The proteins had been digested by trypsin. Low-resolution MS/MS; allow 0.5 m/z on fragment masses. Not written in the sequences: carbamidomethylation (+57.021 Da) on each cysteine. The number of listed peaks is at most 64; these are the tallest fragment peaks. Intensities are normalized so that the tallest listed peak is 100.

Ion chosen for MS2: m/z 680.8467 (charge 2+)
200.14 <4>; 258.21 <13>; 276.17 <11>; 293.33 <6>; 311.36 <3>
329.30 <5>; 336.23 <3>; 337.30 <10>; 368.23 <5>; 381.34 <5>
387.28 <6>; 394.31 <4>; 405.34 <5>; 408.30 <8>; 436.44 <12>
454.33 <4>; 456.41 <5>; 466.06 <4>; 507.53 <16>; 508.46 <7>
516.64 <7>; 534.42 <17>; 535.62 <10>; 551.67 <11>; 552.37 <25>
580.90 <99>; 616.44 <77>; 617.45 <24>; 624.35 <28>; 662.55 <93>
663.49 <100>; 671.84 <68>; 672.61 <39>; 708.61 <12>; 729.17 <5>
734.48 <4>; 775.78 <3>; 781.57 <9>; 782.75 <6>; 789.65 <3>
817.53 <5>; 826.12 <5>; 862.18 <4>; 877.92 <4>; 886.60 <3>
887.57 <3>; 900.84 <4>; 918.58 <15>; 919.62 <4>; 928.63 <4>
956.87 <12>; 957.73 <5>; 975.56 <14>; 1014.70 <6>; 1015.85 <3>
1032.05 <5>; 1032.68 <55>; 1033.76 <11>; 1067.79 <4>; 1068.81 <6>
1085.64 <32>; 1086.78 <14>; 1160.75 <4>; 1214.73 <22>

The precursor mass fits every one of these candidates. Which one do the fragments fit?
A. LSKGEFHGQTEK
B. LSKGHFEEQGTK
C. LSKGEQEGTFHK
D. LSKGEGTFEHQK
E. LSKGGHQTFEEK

Candidate E: LSKGGHQTFEEK. Matched ions (b and y): 11 for A, 9 for B, 9 for C, 11 for D and 16 for E.

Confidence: 0.99
Fragment assignments:
276.17 → y2
405.34 → y3
552.37 → y4
781.57 → y6
918.58 → y7
975.56 → y8
1032.68 → y9
1160.75 → y10
580.90 → y10++
624.35 → y11++
329.30 → b3
708.61 → b7
1085.64 → b10
1214.73 → b11
258.21 → y2-H2O
387.28 → y3-H2O
534.42 → y4-H2O
1014.70 → y9-H2O
311.36 → b3-H2O
1067.79 → b10-H2O
928.63 → a9
671.84 → prec-H2O++
782.75 → y6 isotope
919.62 → y7 isotope
1015.85 → y9-H2O isotope
1033.76 → y9 isotope
1086.78 → b10 isotope